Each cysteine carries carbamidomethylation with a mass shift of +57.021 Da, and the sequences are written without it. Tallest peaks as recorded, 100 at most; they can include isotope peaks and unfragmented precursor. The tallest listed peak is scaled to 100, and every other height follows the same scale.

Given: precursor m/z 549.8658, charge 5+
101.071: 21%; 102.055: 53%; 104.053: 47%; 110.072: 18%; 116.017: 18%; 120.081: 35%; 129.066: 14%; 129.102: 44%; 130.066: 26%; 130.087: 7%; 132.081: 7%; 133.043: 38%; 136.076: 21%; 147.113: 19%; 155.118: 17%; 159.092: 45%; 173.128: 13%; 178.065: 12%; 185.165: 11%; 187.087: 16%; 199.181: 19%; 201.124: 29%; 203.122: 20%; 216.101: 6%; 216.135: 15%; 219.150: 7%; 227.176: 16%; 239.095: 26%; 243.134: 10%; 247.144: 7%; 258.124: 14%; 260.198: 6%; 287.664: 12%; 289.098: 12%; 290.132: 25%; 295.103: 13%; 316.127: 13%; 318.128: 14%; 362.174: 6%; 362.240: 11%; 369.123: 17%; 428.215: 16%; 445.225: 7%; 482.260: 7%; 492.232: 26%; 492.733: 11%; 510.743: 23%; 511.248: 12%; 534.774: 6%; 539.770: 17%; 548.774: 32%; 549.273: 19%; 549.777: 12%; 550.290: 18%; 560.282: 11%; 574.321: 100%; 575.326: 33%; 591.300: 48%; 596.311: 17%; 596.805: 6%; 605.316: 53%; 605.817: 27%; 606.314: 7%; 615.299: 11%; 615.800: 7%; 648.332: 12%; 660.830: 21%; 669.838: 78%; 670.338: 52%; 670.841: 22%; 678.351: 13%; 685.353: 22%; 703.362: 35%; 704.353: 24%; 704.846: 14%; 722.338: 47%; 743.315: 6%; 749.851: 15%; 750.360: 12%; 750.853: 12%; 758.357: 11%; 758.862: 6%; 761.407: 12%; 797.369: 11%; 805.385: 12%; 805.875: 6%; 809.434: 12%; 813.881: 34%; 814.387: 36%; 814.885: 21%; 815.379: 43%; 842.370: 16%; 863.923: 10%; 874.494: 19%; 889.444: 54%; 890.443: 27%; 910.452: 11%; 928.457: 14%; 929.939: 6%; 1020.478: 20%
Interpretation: EERPGREEILECQVMWEPDSKK
Probability correct: 99%
PTMs: only the fixed ones | Molecular formula: C116H185N33O40S2 | Calculated mass: 2744.2898 Da | Error: +1.0 ppm | Intensity explained: 60% | Backbone bonds with an ion: 11 of 21 | From protein: Acetoacetyl-CoA synthetase (AACS, Q86V21) | Position in protein: 4-25 | Taxon: Homo sapiens | Neutral mass: 2744.293 Da
Peak annotations:
y5	574.32
b11(2+)	669.84
y7	889.44
b10(2+)	605.32
a1	102.06
b11(2+) isotope	670.34
M immonium	104.05
W immonium	159.09
y1-18	129.10
C(cam) immonium	133.04
b13(2+) isotope	814.39
y6	703.36
b13(2+)	813.88
y5 isotope	575.33
b10(2+) isotope	605.82
y7 isotope	890.44
b8(2+)	492.23
MW-28 internal	290.13
y8(2+)	510.74
b11(2+) 2nd isotope	670.84
y6-18	685.35
Q immonium	101.07
b11-18(2+)	660.83
b13(2+) 2nd isotope	814.89
y8	1020.48
IL-28 internal	199.18
y1	147.11
b10-18(2+)	596.31
b9-18(2+)	539.77
PDSK internal	428.22
IL internal	227.18
b12(2+)	749.85
SK internal	216.14
MW internal	318.13
WE internal	316.13
y5(2+)	287.66
y8(2+) isotope	511.25
CQ internal	289.10
b12(2+) isotope	750.36
y10-18(2+)	615.30
y9(2+)	560.28
b8(2+) isotope	492.73
y3	362.24
EI internal	243.13
y1-17	130.09
b10(2+) 2nd isotope	606.31
y10-18(2+) isotope	615.80
y7(2+)	445.23

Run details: The sample was obtained from Homo sapiens. Sample conditions: strain: MCF7; material: cell line. Digest: trypsin. Fragmentation: HCD.